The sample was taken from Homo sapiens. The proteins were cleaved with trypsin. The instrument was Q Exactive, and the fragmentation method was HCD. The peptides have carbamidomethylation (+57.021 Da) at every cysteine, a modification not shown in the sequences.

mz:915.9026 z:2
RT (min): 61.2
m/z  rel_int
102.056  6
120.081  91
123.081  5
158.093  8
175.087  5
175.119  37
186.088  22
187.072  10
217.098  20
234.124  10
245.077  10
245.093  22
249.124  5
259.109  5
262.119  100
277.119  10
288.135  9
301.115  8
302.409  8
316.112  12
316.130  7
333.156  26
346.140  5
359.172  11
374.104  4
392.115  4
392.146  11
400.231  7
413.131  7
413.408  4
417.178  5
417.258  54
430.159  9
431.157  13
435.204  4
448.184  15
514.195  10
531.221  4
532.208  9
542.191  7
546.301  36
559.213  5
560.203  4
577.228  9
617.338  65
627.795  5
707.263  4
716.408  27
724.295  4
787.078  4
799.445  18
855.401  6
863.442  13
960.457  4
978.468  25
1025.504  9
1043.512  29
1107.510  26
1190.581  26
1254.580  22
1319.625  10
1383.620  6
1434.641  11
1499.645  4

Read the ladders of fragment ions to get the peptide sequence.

Precursor m/z 915.9026 at 2+ works out to 1829.791 Da neutral mass.

y series from the C-terminal end, starting value H2O + H+ (19.018):
y1 175.119: +156.101 = R
y? 417.258: +242.139 = tentatively E + L/I, or K + N, order unknown
y? 546.301: +129.043 = E
y? 617.338: +71.037 = A
y? 716.408: +99.070 = V
y? 863.442: +147.034 = M(+15.99)
y? 978.468: +115.026 = D
y? 1107.510: +129.042 = E
y? 1254.580: +147.070 = F
y? 1383.620: +129.040 = E
From the last y ion to the whole peptide (MH+): 447.18 = a stretch that the mass alone does not identify

Reading the b ions from the N-terminus, with a proton (1.007) as the start:
b2 262.119: +261.112 = tentatively F + N, order unknown
b3 333.156: +71.037 = A
b4 448.184: +115.028 = D
b5 577.228: +129.044 = E
b6 724.295: +147.067 = F

Putting the steps together: [gap 261.112]ADEFEDM[Oxidation]VAE[gap 242.139]R. This is not a full sequence.

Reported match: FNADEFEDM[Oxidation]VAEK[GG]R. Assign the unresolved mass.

261.112 Da is FN, whose residues add up to 261.111.
242.139 Da is K[GG], whose residues add up to 242.138.
The peptide's calculated mass is 1829.789 Da.

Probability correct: 0.99
What each peak is: 102.056 [immonium E] | 120.081 [immonium F] | 158.093 [y1-NH3] | 175.119 [y1] | 186.088 [int. NA] | 187.072 [int. AD] | 234.124 [a2] | 245.077 [int. DE] | 245.093 [b2-NH3] | 249.124 [int. EF-CO] | 259.109 [int. EF-H2O] | 262.119 [b2] | 277.119 [int. EF] | 301.115 [int. NAD] | 316.112 [int. ADE] | 316.130 [b3-NH3] | 333.156 [b3] | 374.104 [int. EDM[Oxidation]-H2O] | 392.115 [int. EDM[Oxidation]] | 392.146 [int. DEF] | 400.231 [y2-NH3] | 417.258 [y2] | 430.159 [int. NADE] | 431.157 [b4-NH3] | 448.184 [b4] | 546.301 [y3] | 559.213 [b5-H2O] | 560.203 [b5-NH3] | 577.228 [b5] | 617.338 [y4] | 627.795 [y9(2+)] | 707.263 [b6-NH3] | 716.408 [y5] | 724.295 [b6] | 799.445 [y6-CH4SO] | 863.442 [y6] | 960.457 [y7-H2O] | 978.468 [y7] | 1043.512 [y8-CH4SO] | 1107.510 [y8] | 1190.581 [y9-CH4SO] | 1254.580 [y9] | 1319.625 [y10-CH4SO] | 1383.620 [y10]